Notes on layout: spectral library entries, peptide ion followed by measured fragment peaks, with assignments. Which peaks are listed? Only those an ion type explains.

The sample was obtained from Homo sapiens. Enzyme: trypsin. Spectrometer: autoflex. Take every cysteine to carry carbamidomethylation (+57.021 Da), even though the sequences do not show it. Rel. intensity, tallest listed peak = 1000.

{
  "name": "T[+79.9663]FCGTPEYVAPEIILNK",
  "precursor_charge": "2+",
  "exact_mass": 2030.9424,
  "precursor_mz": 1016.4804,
  "mz_array": [227.10, 231.12, 261.15, 301.09, 319.11, 374.24, 390.16, 391.14, 448.16, 487.32, 489.12, 489.23, 549.21, 560.27, 600.41, 693.38, 693.89, 729.45, 775.31, 809.48, 826.50, 843.43, 897.54, 938.37, 967.48, 996.61, 1037.44, 1108.47, 1159.67, 1385.77],
  "intensity_array": [99, 56, 116, 58, 133, 239, 171, 489, 218, 211, 87, 71, 1000, 251, 128, 269, 286, 108, 126, 119, 875, 53, 583, 167, 468, 310, 126, 190, 236, 500],
  "ann": ["internal PE", "b2-H3PO4+", "y2+", "a2+", "internal CGT", "y3+", "internal PEY", "b3-H3PO4+", "b4-H3PO4+", "y4+", "b3+", "internal PEYV", "b5-H3PO4+", "internal PEYVA", "y5+", "y12++", "y12++ 13C", "y6+", "b7-H3PO4+", "y7-NH3+", "y7+", "y15-H2O++", "y8+", "b8-H3PO4+", "prec-H3PO4++", "y9+", "b9-H3PO4+", "b10-H3PO4+", "y10+", "y12+"]
}
Match confidence: near certain, 99%

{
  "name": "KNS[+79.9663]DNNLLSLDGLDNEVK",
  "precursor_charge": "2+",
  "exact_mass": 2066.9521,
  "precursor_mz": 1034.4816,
  "mz_array": [359.12, 382.15, 489.27, 604.29, 753.25, 768.36, 774.39, 866.33, 881.44, 889.42, 912.42, 968.48, 979.43, 985.49, 1002.52, 1025.97, 1089.55, 1161.52, 1202.63],
  "intensity_array": [168, 93, 365, 286, 135, 244, 850, 117, 120, 171, 101, 124, 365, 1000, 92, 333, 265, 144, 360],
  "ann": ["internal DNE", "a3+", "y4+", "y5+", "b6+", "b7-H3PO4+", "y7+", "b7+", "b8-H3PO4+", "y8+", "b17-H3PO4++", "b9-H3PO4+", "b8+", "prec-H3PO4++", "y9+", "prec-NH3++", "y10+", "b10-H2O+", "y11+"]
}
Match confidence: near certain, 99%

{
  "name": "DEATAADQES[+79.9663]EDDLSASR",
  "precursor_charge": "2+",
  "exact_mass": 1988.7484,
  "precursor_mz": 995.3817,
  "mz_array": [245.08, 262.15, 316.11, 333.19, 359.15, 399.15, 417.16, 420.22, 444.17, 470.19, 488.20, 533.30, 541.22, 559.23, 648.33, 674.26, 763.35, 784.31, 787.30, 788.84, 802.32, 824.36, 837.83, 873.34, 874.39, 892.40, 913.35, 931.36, 946.39, 961.43, 986.38, 986.88, 1059.40, 1090.46, 1188.44, 1218.53, 1298.49, 1299.47, 1333.55, 1334.54, 1404.59, 1431.52, 1502.56],
  "intensity_array": [184, 109, 557, 238, 204, 752, 610, 1000, 102, 635, 503, 503, 335, 560, 431, 211, 441, 284, 138, 259, 286, 116, 339, 158, 107, 187, 130, 206, 169, 133, 190, 250, 407, 401, 244, 150, 113, 187, 154, 168, 201, 228, 239],
  "ann": ["b2+", "y2+", "b3+", "y3+", "internal TAAD", "b4-H2O+", "b4+", "y4+", "internal ADQE", "b5-H2O+", "b5+", "y5+", "b6-H2O+", "b6+", "y6+", "b7+", "y7+", "b8-H2O+", "y14++", "y15-H3PO4++", "b8+", "y16-H3PO4++", "y15++", "y16++", "y8-H2O+", "y8+", "b9-H2O+", "b9+", "prec-H3PO4++", "y9-H3PO4+", "prec-H2O++", "prec-H2O++ 13C", "y9+", "y10-H3PO4+", "y10+", "y11-H3PO4+", "y11-H2O+", "y11-NH3+", "y12-H3PO4+", "y12-H3PO4+ 13C", "y13-H3PO4+", "y12+", "y13+"]
}
Match confidence: near certain, 99%

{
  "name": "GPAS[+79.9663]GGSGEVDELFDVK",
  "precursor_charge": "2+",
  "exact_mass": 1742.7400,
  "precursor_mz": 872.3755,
  "mz_array": [246.18, 352.16, 361.21, 409.19, 496.21, 508.28, 621.36, 682.28, 750.41, 781.34, 794.88, 795.37, 795.88, 823.39, 843.86, 844.37, 863.37, 865.43, 964.50, 994.34, 1123.39, 1150.56, 1237.58, 1238.59, 1351.64, 1420.66],
  "intensity_array": [32, 66, 109, 78, 90, 103, 58, 70, 81, 116, 42, 68, 82, 1000, 68, 101, 95, 104, 57, 54, 28, 52, 36, 45, 53, 28],
  "ann": ["y2+", "b5-H3PO4+", "y3+", "b6-H3PO4+", "b7-H3PO4+", "y4+", "y5+", "b9-H3PO4+", "y6+", "b10-H3PO4+", "y16-H3PO4++", "y16-H3PO4++ 13C", "y16-H3PO4++ 13C2", "prec-H3PO4++", "y16++", "y16++ 13C", "prec-H2O++", "y7+", "y8+", "b11+", "b12+", "y10+", "y11+", "y11+ 13C", "y13+", "y14-H3PO4+"]
}
Match confidence: near certain, 98%